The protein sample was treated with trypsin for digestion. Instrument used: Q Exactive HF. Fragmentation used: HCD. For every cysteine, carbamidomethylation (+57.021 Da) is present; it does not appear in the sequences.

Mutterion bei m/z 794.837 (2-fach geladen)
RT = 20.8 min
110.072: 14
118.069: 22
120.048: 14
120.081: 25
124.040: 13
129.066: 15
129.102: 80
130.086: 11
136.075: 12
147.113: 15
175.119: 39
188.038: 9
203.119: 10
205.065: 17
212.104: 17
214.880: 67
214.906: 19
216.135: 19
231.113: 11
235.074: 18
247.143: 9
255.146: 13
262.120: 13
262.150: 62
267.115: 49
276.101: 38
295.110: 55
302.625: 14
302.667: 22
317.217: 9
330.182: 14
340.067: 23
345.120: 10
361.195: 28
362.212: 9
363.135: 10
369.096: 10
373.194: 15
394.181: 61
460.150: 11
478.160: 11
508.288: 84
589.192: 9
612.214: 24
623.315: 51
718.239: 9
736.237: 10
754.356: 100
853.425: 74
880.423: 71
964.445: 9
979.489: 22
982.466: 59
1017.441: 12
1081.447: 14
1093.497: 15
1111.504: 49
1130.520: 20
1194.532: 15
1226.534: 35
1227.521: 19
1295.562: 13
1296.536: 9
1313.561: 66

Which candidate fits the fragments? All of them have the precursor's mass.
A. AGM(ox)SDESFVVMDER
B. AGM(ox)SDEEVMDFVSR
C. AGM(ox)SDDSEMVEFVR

B (AGM(ox)SDEEVMDFVSR).

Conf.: 0.99
Annotation:
imm F: 120.081
b(2): 129.066
y(1): 175.119
GM(ox) internal: 205.065
b(3)-CH4SO: 212.104
M(ox)S internal: 235.074
FV internal: 247.143
y(2): 262.150
b(3): 276.101
b(4)-H2O: 345.120
b(4): 363.135
b(5)-H2O: 460.150
b(5): 478.160
y(4): 508.288
b(6)-H2O: 589.192
y(5): 623.315
b(7)-H2O: 718.239
y(6): 754.356
y(7): 853.425
y(8): 982.466
y(9)-H2O: 1093.497
y(9): 1111.504
y(10): 1226.534
y(11)-H2O: 1295.562
y(11)-NH3: 1296.536
y(11): 1313.561